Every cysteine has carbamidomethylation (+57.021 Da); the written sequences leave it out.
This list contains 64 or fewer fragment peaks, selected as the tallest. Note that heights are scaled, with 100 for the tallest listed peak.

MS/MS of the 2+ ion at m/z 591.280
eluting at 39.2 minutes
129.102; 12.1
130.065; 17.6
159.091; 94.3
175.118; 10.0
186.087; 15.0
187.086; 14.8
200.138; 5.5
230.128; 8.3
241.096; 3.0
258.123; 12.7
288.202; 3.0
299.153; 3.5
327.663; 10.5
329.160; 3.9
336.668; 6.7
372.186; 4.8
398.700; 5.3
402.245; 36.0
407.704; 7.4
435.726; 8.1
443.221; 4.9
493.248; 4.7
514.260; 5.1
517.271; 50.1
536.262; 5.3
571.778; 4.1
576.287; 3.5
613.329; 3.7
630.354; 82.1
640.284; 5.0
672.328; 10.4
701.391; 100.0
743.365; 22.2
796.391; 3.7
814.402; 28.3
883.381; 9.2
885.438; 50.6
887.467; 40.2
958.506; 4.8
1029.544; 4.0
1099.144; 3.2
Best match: ANLGWM(ox)FGNR
Reliability: 99%
Modifications: oxidation on M6 | Chemical formula: C52H76N16O14S | Bond coverage: 5 of 9 | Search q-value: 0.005 | Protein's organism: Mycolicibacterium smegmatis | Order taken from the database: A1-N2, G4-W5, F7-N9
Ions assigned:
- 159.091: immonium W
- 186.087: b(2)+
- 175.118: y(1)+
- 883.381: y(7)+
- 640.284: y(5)+
- 493.248: y(4)+
- 576.287: y(5)-CH4SO+

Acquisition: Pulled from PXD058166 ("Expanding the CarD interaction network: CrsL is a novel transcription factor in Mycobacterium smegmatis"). Organism(s): Mycolicibacterium smegmatis. Sample details: material: cells; genotype: wild type (untagged); time: stationary phase (24 h); medium: Middlebrook 7H9 with 0.2% glycerol and 0.05% Tween 80; extract: anti-FLAG immunoprecipitation eluate. Proteins were cut into peptides with trypsin. These are HCD spectra acquired on Orbitrap Fusion Lumos.